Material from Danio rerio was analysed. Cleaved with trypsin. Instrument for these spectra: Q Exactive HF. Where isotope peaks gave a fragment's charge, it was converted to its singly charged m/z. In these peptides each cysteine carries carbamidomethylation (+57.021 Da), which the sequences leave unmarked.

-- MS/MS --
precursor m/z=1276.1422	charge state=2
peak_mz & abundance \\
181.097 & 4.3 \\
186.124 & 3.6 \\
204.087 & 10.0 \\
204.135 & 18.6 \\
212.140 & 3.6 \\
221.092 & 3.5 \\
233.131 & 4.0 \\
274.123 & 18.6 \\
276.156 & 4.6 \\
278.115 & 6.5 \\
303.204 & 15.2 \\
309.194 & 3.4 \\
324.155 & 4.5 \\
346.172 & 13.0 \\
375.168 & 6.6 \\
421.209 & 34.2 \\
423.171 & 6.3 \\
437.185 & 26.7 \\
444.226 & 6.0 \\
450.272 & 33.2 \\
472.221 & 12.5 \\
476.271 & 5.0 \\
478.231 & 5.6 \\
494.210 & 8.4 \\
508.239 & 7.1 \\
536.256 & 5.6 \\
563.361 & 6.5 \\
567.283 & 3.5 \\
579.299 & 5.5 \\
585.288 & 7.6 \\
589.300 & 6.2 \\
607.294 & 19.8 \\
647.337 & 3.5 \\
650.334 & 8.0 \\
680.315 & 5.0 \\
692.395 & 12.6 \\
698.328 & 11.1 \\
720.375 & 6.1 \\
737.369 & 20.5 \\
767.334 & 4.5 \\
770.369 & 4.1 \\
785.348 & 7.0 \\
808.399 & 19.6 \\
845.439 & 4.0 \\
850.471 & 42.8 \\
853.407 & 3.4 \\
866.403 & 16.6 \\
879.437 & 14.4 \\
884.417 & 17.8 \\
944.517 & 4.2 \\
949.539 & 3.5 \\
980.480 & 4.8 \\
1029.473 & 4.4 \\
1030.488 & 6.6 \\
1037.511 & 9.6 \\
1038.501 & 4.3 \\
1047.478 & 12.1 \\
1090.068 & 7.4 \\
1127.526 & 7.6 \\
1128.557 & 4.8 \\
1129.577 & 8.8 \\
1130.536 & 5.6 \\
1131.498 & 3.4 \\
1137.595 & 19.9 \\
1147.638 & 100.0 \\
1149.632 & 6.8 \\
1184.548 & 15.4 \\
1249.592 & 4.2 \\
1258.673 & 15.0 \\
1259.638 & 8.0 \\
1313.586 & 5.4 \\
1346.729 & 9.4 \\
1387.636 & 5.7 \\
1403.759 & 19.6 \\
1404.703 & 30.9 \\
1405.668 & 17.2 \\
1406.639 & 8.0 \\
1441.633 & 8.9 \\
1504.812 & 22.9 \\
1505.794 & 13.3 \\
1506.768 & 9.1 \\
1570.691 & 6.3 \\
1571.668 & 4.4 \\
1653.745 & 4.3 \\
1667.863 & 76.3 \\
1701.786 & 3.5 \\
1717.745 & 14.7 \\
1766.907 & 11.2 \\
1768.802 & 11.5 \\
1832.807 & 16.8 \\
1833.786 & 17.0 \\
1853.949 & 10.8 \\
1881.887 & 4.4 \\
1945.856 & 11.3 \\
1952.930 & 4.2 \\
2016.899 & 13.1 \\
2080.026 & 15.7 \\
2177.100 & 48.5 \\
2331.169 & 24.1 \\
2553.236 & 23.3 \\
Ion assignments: 204.135 [y2], 303.204 [y3], 450.272 [y4], 563.361 [y5], 692.395 [y6], 850.471 [y8], 949.539 [y9], 1147.638 [y11], 1346.729 [y13], 1403.759 [y14], 1504.812 [y15], 1667.863 [y16], 1766.907 [y17], 1853.949 [y18], 2177.100 [y21], 1137.595 [y22++], 2331.169 [y23], 221.092 [b2], 278.115 [b3], 375.168 [b4], 472.221 [b5], 698.328 [b7], 785.348 [b8], 884.417 [b9], 1047.478 [b10], 186.124 [y2-H2O], 1258.673 [y12-NH3], 680.315 [b7-H2O], 767.334 [b8-H2O], 866.403 [b9-H2O], 1029.473 [b10-H2O], 1130.536 [b11-H2O], 1387.636 [b14-NH3], 444.226 [a5], 324.155 [internal-PPE], 421.209 [internal-PPPE], 508.239 [internal-PPPES], 585.288 [internal-PTVGTE]
Assignment: YGGPPPESVYTGAQPTVGTEIFVGK, 99%
Modifications: none; Formula: C117H175N27O37; Monoisotopic mass: 2550.2642 Da; Bonds covered: 18 of 24; Taxon: Danio rerio; Precursor neutral mass: 2550.270 Da